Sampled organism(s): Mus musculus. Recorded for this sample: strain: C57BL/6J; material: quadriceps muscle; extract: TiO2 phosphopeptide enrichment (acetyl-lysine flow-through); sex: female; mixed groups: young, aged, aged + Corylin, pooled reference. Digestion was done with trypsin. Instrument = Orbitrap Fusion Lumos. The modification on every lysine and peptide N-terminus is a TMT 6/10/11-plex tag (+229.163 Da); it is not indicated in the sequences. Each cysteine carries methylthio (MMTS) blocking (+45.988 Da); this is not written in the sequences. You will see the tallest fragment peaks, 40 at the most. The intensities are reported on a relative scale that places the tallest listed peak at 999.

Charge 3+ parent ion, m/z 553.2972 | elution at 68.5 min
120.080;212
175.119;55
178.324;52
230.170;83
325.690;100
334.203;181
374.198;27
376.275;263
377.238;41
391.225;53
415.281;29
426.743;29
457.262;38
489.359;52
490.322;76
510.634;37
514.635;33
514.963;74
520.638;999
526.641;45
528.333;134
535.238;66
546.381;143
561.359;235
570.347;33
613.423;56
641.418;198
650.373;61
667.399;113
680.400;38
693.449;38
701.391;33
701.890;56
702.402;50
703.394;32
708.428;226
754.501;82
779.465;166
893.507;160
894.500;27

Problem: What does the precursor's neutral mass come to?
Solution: 1656.870 Da [(m/z − 1.00728) × 3].

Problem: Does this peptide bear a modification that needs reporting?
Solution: Yes, as follows: phosphorylation on S9.

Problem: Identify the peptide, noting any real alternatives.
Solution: FLAFANPLS[Phospho]GRR, probability 0.99

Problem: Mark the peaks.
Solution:
immonium F	120.08
y1	175.12
tag ion	230.17
y6-H3PO4++	334.20
b1	377.24
y7-H3PO4++	391.23
y8-H3PO4++	426.74
y4-H3PO4	457.26
b2	490.32
precursor-H3PO4+++	520.64
b3	561.36
y5-H3PO4	570.35
y6-H3PO4	667.40
b4	708.43
b5	779.47
b6	893.51

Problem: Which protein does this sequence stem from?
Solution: Myozenin-2 (Myoz2, Q9JJW5), residues 219 to 230.

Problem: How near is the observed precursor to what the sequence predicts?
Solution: The error is -0.4 ppm, given a calculated m/z of 553.2974.

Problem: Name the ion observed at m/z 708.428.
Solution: That peak, m/z 708.428, is b4: the first 4 residues (FLAF), charge 1+.

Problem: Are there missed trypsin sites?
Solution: Missed cleavages: 1; C-terminal to R11.